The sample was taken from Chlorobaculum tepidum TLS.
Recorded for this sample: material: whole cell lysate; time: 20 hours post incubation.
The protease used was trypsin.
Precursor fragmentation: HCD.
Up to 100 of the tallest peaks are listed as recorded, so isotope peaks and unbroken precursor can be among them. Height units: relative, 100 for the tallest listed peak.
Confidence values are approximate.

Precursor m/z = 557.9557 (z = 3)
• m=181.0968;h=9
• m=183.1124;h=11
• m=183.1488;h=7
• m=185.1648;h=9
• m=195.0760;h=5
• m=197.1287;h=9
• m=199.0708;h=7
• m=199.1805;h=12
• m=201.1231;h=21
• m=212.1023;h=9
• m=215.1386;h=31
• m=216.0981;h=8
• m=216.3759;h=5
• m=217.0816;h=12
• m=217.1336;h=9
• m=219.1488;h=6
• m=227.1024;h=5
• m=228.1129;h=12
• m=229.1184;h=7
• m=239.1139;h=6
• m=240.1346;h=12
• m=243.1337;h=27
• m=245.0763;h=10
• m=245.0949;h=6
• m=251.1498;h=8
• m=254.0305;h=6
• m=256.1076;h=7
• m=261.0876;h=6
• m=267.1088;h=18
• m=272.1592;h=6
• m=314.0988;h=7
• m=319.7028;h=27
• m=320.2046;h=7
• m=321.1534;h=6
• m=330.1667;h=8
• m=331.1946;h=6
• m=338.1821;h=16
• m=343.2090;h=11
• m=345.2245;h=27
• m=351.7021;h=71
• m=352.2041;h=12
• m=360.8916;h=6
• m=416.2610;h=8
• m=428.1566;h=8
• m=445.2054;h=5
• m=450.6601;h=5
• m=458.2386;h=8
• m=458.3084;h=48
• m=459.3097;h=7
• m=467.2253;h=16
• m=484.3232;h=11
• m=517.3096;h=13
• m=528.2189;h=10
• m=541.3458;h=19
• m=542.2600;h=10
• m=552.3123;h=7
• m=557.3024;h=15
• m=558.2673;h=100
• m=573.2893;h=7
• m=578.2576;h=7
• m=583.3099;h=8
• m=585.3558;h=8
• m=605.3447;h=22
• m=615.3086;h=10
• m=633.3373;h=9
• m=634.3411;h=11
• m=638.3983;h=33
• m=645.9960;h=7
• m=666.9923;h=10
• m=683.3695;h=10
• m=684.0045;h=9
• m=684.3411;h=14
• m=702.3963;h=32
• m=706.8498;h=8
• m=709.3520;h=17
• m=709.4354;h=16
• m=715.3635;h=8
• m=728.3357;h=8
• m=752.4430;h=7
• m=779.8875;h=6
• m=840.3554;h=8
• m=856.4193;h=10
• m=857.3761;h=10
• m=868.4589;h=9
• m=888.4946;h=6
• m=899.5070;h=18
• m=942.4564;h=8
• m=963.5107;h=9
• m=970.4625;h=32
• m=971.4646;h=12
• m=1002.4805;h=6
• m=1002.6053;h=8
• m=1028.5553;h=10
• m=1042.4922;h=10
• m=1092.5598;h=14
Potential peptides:
1. IESLHEFNPM[+15.9949]LGLR - firm, 99%
PTMs: oxidation on M10; Elemental formula: C74H118N20O22S; Monoisotopic mass: 1670.8450 Da; Precursor error: +0.1 ppm; Backbone bonds with an ion: 11 of 13; Taxon: Chlorobaculum tepidum; Residues the ladder does not order: G12-R14
Peak identities:
345.2245 y(3) +GLR
458.3084 y(4) +L
605.3447 y(5) +M[+15.9949]
702.3963 y(6) +P
351.7021 y(6)^2
963.5107 y(8) +FN
1092.5598 y(9) +E
615.3086 y(10)^2 +H
715.3635 y(12)^2 +SL
779.8875 y(13)^2 +E
243.1337 b(2) +IE
330.1667 b(3) +S
709.3520 b(6) +LHE
856.4193 b(7) +F
970.4625 b(8) +N
541.3458 y(5)-CH4SO
638.3983 y(6)-CH4SO
319.7028 y(6)-CH4SO^2
752.4430 y(7)-CH4SO
899.5070 y(8)-CH4SO
1028.5553 y(9)-CH4SO
583.3099 y(10)-CH4SO^2
683.3695 y(12)-CH4SO^2
706.8498 y(12)-NH3^2
215.1386 a(2)
338.1821 internal-SLH
467.2253 internal-ESLH
528.2189 internal-HEFN
320.2046 y(6)-CH4SO^2+i
352.2041 y(6)^2+i
459.3097 y(4)+i
971.4646 b(8)+i